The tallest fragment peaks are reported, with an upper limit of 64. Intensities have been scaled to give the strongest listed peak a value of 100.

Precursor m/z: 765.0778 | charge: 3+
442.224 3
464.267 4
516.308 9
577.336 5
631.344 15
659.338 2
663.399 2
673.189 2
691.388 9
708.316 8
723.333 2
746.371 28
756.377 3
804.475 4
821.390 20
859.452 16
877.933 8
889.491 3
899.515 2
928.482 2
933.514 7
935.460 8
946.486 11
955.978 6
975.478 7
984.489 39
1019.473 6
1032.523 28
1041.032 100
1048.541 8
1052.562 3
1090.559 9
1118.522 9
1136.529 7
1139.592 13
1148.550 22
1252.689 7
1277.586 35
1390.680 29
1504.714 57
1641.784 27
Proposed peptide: LVIGGVLHNIEDSSIDDEIVR
Match confidence: high, 99%
Competing matches: none close
Molecular formula: C99H165N27O35
Explained intensity: 79%
Bond coverage: 14 of 20
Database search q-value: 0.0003
Precursor neutral mass: 2292.212 Da
Residues the ladder does not order: G5-V6, D12-S13, D17-R21
Identified fragments: 631.344 = y5, 746.371 = y6, 821.390 = y14²⁺, 859.452 = y7, 877.933 = y15²⁺, 928.482 = y8-H2O, 946.486 = y8, 955.978 = y17²⁺, 975.478 = y18-H2O²⁺, 984.489 = y18²⁺, 1032.523 = y19-NH3²⁺, 1041.032 = y19²⁺, 1090.559 = y20²⁺, 1148.550 = y10, 1277.586 = y11, 1390.680 = y12, 1504.714 = y13, 1641.784 = y14

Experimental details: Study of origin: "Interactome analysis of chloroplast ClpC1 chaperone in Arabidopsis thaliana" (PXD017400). The material is from Arabidopsis thaliana. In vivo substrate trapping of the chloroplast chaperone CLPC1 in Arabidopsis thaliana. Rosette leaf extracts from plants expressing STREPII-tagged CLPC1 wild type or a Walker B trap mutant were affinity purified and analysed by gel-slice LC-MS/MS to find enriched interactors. Conditions of this sample: material: rosette leaf, StrepTactin affinity eluate. Protease: trypsin. Analysis was carried out on Q Exactive.